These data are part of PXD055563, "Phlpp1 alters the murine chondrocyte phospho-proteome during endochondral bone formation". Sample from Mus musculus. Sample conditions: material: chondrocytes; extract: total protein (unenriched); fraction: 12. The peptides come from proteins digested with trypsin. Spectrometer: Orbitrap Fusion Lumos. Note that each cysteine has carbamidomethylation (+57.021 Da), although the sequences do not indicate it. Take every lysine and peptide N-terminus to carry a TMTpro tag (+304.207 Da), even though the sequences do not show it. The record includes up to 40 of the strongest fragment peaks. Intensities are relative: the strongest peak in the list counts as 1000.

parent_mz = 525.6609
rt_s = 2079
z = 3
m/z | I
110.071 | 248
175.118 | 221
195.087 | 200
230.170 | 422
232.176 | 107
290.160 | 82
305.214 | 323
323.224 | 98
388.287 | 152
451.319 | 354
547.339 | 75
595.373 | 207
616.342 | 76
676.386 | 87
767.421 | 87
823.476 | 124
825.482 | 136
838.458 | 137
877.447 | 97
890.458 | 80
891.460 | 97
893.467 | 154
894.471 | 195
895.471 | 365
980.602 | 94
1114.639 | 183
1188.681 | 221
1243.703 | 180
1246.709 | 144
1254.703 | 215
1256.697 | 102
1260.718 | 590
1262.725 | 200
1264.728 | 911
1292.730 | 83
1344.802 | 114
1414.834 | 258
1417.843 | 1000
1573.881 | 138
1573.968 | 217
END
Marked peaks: y(1) +K 451.319 | y(3) +GS 595.373 | y(5) +GD 767.421 | y(6) +A 838.458 | b(4) 980.602 | whole tag 305.214
Interpretation: KAGDGSK (very likely)
Molecular formula: C50[13C]21H122N12[15N]6O20
Precursor error: -0.0 ppm
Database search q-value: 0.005
Taxon: Mus musculus
Order not fixed by the main ion series: G3-D4, G5-S6